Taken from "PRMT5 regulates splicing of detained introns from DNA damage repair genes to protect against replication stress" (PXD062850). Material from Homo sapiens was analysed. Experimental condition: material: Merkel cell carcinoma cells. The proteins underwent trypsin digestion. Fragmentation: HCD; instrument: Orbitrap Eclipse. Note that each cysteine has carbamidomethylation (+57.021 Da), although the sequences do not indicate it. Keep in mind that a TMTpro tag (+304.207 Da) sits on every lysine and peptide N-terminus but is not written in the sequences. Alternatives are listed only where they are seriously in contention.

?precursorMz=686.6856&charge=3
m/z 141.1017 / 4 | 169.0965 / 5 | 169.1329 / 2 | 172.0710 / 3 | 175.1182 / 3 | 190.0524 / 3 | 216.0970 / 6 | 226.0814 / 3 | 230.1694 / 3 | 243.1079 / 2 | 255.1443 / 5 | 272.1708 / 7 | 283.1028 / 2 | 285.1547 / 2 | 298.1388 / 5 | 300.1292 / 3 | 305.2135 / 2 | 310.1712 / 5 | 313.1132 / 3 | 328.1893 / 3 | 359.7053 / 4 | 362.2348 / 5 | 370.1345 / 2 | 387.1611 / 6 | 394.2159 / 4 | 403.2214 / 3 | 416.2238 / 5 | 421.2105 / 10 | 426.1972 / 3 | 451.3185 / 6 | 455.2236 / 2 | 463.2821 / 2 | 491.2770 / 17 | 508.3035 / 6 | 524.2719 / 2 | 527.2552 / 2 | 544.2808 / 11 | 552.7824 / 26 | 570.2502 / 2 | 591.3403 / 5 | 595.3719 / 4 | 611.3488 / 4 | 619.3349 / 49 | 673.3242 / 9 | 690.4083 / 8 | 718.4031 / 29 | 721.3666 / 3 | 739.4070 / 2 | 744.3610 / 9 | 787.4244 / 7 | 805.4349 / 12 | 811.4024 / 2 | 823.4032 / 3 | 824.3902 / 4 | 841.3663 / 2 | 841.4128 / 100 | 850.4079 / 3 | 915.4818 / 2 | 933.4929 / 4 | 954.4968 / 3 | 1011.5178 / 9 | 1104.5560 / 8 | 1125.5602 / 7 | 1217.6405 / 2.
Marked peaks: {"y1 +R": 175.1182, "y2 +P": 272.1708, "y4 +GS": 416.2238, "y5 +Q": 544.2808, "y6 +E": 673.3242, "y7 +A": 744.3610, "y8 +P": 841.4128, "y8++": 421.2105, "y9 +L": 954.4968, "y10 +G": 1011.5178, "y11 +N": 1125.5602, "b1 +G": 362.2348, "b2 +E": 491.2770, "b3 +Q": 619.3349, "b4 +V": 718.4031, "b5 +S": 805.4349, "b6 +Q": 933.4929, "b8 +NG": 1104.5560, "b9 +L": 1217.6405, "y2-NH3": 255.1443, "y5-NH3": 527.2552, "y8-H2O": 823.4032, "y8-NH3": 824.3902, "b5-H2O": 787.4244, "b6-H2O": 915.4818, "a2": 463.2821, "a3": 591.3403, "a4": 690.4083, "internal-PA-CO": 141.1017, "internal-PA": 169.0965, "internal-NG": 172.0710, "internal-SQ": 216.0970, "internal-QN": 243.1079, "internal-NGL": 285.1547, "internal-PAE": 298.1388, "internal-QNG": 300.1292, "internal-SQNG": 387.1611, "internal-PAEQ": 426.1972, "internal-PAEQGS": 570.2502, "whole tag": 305.2135}
Possible peptides:
  GEQVSQNGLPAEQGSPR (prob. 99%)
Modifications: only the fixed ones
Formula: C79[13C]7H141N25[15N]2O31
Error: -5.5 ppm
Bond coverage: 15 of 16
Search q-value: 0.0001
Protein match: Spectrin beta chain, non-erythrocytic 1 (SPTBN1, Q01082)
Organism: Homo sapiens
Precursor neutral mass: 2057.035 Da
Residues whose order the peaks leave open: G14-S15